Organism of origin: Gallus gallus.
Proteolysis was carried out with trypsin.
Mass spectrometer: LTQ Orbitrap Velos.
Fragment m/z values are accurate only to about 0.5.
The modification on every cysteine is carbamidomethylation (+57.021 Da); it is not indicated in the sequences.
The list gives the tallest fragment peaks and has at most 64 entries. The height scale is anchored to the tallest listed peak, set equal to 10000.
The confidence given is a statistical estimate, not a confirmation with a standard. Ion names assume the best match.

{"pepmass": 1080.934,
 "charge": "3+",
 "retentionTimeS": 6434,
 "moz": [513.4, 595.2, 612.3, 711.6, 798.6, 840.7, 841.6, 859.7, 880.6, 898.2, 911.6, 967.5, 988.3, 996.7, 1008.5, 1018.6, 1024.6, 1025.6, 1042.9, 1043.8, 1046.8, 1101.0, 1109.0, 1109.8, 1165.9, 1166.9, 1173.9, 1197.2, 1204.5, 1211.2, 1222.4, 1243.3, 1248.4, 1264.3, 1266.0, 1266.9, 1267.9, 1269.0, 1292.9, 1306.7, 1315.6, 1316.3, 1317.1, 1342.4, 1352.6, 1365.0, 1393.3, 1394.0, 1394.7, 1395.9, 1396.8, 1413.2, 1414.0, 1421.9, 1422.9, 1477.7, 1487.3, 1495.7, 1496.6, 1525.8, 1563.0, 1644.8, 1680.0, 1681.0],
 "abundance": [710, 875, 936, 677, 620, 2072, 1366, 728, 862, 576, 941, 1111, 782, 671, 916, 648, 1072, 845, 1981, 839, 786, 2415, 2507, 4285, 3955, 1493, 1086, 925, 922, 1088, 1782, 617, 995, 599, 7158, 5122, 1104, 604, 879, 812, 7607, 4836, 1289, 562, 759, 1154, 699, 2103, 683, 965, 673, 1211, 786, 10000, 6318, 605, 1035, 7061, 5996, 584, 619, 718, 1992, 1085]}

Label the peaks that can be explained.
612.3 = b6, 711.6 = b7, 798.6 = b8, 840.7 = y14^2, 859.7 = b17^2, 880.6 = y7, 898.2 = y15^2, 911.6 = b9, 967.5 = y8, 988.3 = b19^2, 996.7 = a10, 1024.6 = b10, 1025.6 = b10 iso1, 1109.0 = y19^2, 1165.9 = y20^2, 1222.4 = y21^2, 1266.0 = y22^2, 1315.6 = y23^2, 1365.0 = b25^2 or y24^2, 1393.3 = y25^2, 1395.9 = y11, 1396.8 = y11 iso1, 1421.9 = y26^2, 1495.7 = y27^2, 1680.0 = y14, 1681.0 = y14 iso1

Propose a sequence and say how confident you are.
NHFGGVVSLIPIVLDGVKEWLSHTEKLPR
Match confidence: high
Other possibilities: nothing close

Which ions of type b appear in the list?
b6, b7, b8, b9, b10, b17 and b19.

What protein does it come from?
Sperm acrosome associated 9 (SPACA9, A0A8V1AHR8), residues 132 to 160.

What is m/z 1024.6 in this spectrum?
Ion: b10. m/z: 1024.6. Corresponds to the first 10 residues (NHFGGVVSLI), charge 1+.

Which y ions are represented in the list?
y7, y8, y11, y14, y15, y19, y20, y21, y22, y23, y25, y26 and y27.